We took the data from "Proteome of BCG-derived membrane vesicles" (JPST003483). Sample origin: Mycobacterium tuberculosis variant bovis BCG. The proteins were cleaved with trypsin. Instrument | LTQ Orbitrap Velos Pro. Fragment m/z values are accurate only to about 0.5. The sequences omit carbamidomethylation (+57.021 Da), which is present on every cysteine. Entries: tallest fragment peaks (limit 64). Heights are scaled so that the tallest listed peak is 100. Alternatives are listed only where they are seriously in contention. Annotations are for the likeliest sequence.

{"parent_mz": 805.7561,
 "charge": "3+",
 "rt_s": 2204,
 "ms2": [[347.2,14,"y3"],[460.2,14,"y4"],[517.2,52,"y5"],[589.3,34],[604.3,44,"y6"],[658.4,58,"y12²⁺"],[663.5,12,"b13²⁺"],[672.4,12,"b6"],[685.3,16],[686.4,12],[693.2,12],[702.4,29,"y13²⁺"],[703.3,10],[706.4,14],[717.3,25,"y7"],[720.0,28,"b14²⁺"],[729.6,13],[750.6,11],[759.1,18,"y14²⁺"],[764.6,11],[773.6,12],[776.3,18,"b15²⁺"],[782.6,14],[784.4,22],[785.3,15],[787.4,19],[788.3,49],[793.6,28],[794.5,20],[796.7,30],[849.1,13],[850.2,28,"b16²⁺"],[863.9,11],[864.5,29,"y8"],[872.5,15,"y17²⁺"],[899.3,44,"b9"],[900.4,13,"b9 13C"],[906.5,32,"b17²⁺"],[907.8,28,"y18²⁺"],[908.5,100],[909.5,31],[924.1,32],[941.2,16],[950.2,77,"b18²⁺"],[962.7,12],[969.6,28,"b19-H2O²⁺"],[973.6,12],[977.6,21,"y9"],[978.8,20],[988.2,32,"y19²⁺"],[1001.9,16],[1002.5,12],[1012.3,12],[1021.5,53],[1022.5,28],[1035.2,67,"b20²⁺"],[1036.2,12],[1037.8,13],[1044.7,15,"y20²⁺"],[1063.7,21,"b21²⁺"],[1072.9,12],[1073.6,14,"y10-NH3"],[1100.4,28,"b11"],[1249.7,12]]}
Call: EVVLCAGAVNSPQLLM[+15.9949]LSGIGDR
Estimated probability: 99%
Mods: oxidation on M16 | Share of listed intensity explained: 52% | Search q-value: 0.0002 | Protein: Uncharacterized GMC-type oxidoreductase Rv1279 (Rv1279, P9WMV5) | Protein's organism: Mycobacterium tuberculosis